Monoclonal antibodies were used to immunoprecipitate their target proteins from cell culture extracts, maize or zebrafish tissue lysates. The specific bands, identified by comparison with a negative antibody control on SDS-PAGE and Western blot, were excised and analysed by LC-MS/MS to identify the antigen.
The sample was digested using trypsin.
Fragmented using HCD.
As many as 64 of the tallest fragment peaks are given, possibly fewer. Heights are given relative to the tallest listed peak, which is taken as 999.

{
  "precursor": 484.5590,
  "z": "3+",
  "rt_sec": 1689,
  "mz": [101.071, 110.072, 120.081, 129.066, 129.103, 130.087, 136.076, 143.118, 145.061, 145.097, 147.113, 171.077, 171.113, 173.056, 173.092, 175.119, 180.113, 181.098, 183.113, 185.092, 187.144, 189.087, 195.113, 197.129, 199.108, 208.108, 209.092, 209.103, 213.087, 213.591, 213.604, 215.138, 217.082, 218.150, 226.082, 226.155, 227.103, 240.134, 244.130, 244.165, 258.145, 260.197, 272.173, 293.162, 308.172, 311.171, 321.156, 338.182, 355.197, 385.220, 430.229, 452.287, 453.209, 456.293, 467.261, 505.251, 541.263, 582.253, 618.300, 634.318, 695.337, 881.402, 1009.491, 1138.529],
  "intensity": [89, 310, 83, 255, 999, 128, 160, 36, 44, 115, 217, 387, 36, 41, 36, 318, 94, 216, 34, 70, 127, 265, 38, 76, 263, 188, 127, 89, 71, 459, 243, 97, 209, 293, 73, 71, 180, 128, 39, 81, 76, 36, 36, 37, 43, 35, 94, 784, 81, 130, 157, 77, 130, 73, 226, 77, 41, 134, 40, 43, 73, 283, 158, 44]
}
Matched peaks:
m/z 136.076: imm. Y
m/z 175.119: y1
m/z 189.087: a2
m/z 217.082: b2
m/z 321.156: y2-NH3
m/z 338.182: y2
m/z 355.197: int PEK
m/z 453.209: y3
m/z 505.251: y8^2
m/z 541.263: int PEKGE
m/z 582.253: y4
m/z 618.300: y10^2
m/z 695.337: y5
m/z 881.402: y7
m/z 1009.491: y8
m/z 1138.529: y9
Peptide candidates:
* TDPEKGEIEDYR (0.99)
Mods: none
Calculated mass: 1450.6576 Da
Intensity explained: 30%
Bonds covered: 9 of 11
Source protein: Polyribonucleotide nucleotidyltransferase 1, mitochondrial (PNPT1, Q8TCS8)
Position in protein: 517-528
Organism: Homo sapiens
Order not fixed by the main ion series: T1-D2, G6-E7